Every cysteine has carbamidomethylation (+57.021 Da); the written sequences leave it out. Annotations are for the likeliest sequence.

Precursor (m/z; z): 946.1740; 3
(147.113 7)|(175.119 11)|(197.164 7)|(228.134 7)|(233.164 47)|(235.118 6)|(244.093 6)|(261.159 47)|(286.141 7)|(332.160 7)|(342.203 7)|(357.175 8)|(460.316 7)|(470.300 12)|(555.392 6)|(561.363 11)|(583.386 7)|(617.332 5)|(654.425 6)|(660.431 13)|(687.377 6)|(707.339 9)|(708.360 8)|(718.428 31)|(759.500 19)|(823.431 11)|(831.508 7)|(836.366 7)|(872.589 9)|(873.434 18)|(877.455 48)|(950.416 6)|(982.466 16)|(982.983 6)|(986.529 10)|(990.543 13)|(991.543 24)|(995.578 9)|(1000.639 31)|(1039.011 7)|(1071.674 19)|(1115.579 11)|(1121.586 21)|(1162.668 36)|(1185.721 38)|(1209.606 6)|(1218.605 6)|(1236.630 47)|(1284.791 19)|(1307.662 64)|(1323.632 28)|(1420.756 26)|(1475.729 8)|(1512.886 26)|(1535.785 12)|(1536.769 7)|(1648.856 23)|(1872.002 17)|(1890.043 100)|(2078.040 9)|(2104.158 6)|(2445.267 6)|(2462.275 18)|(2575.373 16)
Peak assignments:
147.11,y1
460.32,y4
561.36,y5
660.43,y6
759.50,y7
872.59,y8
1000.64,y10
1071.67,y11
1185.72,y12
1284.79,y13
1512.89,y15
2104.16,y20
2462.28,y23
2575.37,y24
261.16,b2
617.33,b5
1209.61,b10
1323.63,b11
982.47,b18^2
1039.01,b19^2
233.16,a2
357.18,int(LNE)
Candidate: LFLNEDDKPHNPMVNAGAIVVTSLIK at M+1
Posterior probability: 90%
Residues whose order the peaks leave open: L1-F2, N4-E5, D7-H10, P12-M13, G17-A18, S23-I25

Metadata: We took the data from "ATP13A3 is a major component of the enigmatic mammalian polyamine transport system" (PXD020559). Sample species: Cricetulus griseus. Conditions of this sample: strain: CHO cells; material: cells; extract: membrane fraction. Peptides were produced with trypsin as the protease. Measured on Q Exactive HF. Peaks come from MaxQuant's processed lists, in which most multiply charged fragments are given as 1+.